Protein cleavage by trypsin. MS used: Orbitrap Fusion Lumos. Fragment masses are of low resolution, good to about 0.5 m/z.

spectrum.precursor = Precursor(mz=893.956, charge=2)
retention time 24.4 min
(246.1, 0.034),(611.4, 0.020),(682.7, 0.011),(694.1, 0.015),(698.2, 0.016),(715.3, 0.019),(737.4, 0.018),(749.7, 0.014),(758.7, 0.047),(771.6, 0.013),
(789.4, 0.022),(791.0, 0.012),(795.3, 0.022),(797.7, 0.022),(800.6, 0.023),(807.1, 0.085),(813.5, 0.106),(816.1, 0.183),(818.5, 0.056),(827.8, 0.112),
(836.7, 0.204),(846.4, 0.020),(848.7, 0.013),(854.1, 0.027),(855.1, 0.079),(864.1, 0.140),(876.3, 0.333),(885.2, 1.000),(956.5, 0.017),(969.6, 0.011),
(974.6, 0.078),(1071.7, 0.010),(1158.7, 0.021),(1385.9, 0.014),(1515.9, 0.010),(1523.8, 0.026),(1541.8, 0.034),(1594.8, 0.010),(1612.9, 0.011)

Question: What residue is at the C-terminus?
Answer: It is arginine (R).

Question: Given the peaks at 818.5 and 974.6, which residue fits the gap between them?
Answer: Peak-to-peak difference 156.1; matches arginine (R), residue mass 156.1.

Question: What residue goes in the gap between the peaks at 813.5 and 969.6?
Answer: The spacing comes out at 156.1. That corresponds to arginine (R), residue mass 156.1.

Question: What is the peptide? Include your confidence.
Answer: {"DRLPESDRTISAAEAR": "99%"}

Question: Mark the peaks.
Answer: 885.2: p-H2O²⁺; 836.7: y15²⁺; 827.8: y15-H2O²⁺; 813.5: b7; 807.1: b15²⁺; 974.6: y9; 818.5: y8; 758.7: y14²⁺; 1541.8: b14; 246.1: y2; 1523.8: b14-H2O; 800.6: y8-H2O; 795.3: b7-H2O; 1158.7: y11-H2O; 611.4: b5; 1612.9: b15; 969.6: b8; 1594.8: b15-H2O

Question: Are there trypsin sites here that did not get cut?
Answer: Count: 2. Location: after R2 and R8.

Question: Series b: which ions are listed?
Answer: b5, b7, b8, b14 and b15.

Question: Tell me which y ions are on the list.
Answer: y2, y8, y9, y14 and y15.